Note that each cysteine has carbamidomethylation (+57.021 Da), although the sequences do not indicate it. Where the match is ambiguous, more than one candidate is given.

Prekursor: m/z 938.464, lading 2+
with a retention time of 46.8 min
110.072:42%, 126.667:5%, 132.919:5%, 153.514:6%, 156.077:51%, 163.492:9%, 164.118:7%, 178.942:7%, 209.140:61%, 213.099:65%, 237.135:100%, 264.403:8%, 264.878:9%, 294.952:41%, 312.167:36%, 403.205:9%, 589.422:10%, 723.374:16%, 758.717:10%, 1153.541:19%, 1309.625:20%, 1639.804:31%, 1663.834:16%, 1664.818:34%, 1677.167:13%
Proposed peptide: HVTTQGVEENIQEVVGH
Reliability: 0.90
Monoisotopic mass: 1874.9123 Da; Protein match: Conserved oligomeric Golgi complex subunit 6 (COG6, Q9Y2V7); Location: 332-348; Measured neutral mass: 1874.913 Da; Residues the ladder does not order: H1-V2, T3-Q5, G6-V7, E8-V14
Assigned peaks: immonium H = 110.072 | y1 = 156.077 | a2 = 209.140 | y2 = 213.099 | b2 = 237.135 | y3 = 312.167 | b7 = 723.374 | y10 = 1153.541 | y12 = 1309.625 | y15 = 1639.804 | b15 = 1663.834

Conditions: Material from Homo sapiens was analysed. Note that fragmentation was by HCD.